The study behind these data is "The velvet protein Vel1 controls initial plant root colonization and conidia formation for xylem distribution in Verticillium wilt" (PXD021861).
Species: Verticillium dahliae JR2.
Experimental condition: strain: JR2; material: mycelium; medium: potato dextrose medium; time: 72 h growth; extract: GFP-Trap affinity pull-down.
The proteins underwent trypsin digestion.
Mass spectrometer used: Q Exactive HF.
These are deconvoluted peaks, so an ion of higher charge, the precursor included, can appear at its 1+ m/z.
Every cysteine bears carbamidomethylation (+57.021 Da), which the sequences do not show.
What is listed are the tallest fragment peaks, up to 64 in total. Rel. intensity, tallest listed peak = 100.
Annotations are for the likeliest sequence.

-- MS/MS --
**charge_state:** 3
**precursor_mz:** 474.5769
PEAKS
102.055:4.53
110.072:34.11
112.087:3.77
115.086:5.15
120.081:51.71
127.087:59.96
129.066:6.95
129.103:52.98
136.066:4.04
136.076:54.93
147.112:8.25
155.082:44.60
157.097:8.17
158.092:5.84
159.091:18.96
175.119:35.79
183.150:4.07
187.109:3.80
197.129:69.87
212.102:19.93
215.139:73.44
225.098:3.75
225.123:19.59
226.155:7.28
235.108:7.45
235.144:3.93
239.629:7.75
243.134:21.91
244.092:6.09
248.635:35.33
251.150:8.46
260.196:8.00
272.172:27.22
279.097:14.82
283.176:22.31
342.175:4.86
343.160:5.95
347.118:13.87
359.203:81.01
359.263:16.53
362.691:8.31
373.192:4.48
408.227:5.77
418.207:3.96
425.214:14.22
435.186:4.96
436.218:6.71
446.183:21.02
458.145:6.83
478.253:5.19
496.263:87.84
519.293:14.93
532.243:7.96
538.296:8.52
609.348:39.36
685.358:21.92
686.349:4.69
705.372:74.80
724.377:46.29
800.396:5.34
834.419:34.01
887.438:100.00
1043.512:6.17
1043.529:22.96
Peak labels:
mz,ion
110.07,imm(H)
112.09,imm(R-NH3)
127.09,internal GP-CO
129.10,internal GV-CO
136.08,imm(Y)
155.08,internal GP
157.10,internal GV
158.09,y1-NH3+
175.12,y1+
197.13,a2+
212.10,internal GPG
225.10,internal HS
225.12,b2+
239.63,y4-H2O++
248.64,y4++
251.15,internal IH
272.17,y2+
279.10,internal YD
342.18,y3-NH3+
359.20,y3+
362.69,y6++
408.23,a5+
418.21,b5-H2O+
435.19,internal GVYD
436.22,b5+
478.25,y4-H2O+
496.26,y4+
532.24,internal PGVYD
609.35,y5+
724.38,y6+
887.44,y7+
1043.53,y9+
Proposed peptide: (-17.03)-QIGPGVYDIHSPR
Confidence: 99%
Modifications: cyclisation to pyroglutamate on the N-terminus; Elemental formula: C64H96N18O19; Explained intensity: 65%; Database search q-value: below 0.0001; From protein: 5-methyltetrahydropteroyltriglutamate--homocysteine S-methyltransferase (BJF96_g7492, A0A2J8FR33); Organism: Verticillium dahliae; Precursor neutral mass: 1420.709 Da